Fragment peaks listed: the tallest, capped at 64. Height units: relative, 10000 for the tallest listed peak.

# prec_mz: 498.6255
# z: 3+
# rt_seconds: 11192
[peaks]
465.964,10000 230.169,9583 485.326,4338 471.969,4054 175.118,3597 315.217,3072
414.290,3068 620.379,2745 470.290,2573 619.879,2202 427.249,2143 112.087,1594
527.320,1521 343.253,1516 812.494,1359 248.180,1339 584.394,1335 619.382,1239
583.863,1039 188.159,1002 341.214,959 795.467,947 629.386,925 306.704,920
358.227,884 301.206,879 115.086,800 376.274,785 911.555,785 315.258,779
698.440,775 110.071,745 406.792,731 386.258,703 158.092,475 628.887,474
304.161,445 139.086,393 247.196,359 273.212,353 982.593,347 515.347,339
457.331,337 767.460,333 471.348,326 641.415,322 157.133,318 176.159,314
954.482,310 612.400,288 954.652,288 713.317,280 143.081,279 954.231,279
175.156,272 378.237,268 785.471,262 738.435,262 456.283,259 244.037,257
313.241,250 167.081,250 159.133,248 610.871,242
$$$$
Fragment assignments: y1 (175.118) | y3 2+ (315.217) | b1 (343.253) | b2 (414.290) | b3 (485.326) | b4 (584.394) | b5 (641.415) | b6 (698.440) | y1-NH3 (158.092) | y2-NH3 (515.347) | y3-NH3 (612.400) | y3-NH3 2+ (306.704) | y5-H3PO4 2+ (378.237) | y6-H3PO4 (812.494) | y7-H3PO4 (911.555) | y7-H3PO4 2+ (456.283) | y8-H3PO4 (982.593) | y9-H3PO4 2+ (527.320) | b7-H3PO4 (767.460) | a1 (315.258) | a3 (457.331) | prec-H3PO4 3+ (465.964) | internal AA-CO (115.086) | internal AA (143.081) | immonium R-NH3 (112.087) | cleaved tag (230.169)
Candidate: (+229.16)-LAAVGGS(+79.97)PK(+229.16)R
Posterior probability: 0.99
Chemical formula: C57[13C]8H115N16[15N]2O19P
Theoretical neutral mass: 1492.8533 Da
Mass error: +0.9 ppm
Explained intensity: 60%
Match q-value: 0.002
From protein: Uncharacterized protein (CHLRE_10g440550v5, A0A2K3DAH4)
Protein's organism: Chlamydomonas reinhardtii

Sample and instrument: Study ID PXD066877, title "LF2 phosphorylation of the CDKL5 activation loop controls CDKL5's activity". The sample analysed here came from Chlamydomonas reinhardtii. The digestion used trypsin. MS2 fragmentation method: HCD.